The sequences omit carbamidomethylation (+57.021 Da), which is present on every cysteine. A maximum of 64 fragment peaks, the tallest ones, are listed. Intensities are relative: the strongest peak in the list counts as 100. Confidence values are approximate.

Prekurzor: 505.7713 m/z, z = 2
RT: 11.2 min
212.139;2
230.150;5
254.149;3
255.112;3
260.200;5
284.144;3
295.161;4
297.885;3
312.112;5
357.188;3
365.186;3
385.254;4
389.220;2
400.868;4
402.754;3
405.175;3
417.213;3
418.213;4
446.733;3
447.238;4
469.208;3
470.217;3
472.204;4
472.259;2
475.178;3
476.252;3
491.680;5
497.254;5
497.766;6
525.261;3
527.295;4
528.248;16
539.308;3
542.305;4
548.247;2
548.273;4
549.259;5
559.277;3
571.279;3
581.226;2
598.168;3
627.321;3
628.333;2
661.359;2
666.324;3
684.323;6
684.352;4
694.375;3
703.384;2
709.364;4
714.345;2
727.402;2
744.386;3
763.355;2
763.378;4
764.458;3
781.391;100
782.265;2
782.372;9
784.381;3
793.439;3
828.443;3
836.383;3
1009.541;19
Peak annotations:
365.186 y3 +MSK
528.248 y4 +Y
627.321 y5 +V
684.352 y6 +G
781.391 y7 +P
230.150 b2 +TK
666.324 y6-H2O
763.378 y7-H2O
446.733 y8-NH3^2
212.139 b2-H2O
497.254 precursor-NH3^2
254.149 int(PGV)
417.213 int(PGVY)
Assignment: TKPGVYMSK (99%)
Chemical formula: C45H75N11O13S
Monoisotopic mass: 1009.5267 Da
Intensity explained: 45%
Backbone bonds with an ion: 5 of 8
Species: Caulobacter vibrioides
Precursor neutral mass: 1009.528 Da
Order not fixed by the main ion series: T1-K2, M7-K9

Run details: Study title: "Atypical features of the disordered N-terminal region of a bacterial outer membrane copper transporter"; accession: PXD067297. Sample source (organism): Caulobacter vibrioides NA1000. Peptides were produced with trypsin as the protease. The experiment used timsTOF Pro as its mass spectrometer.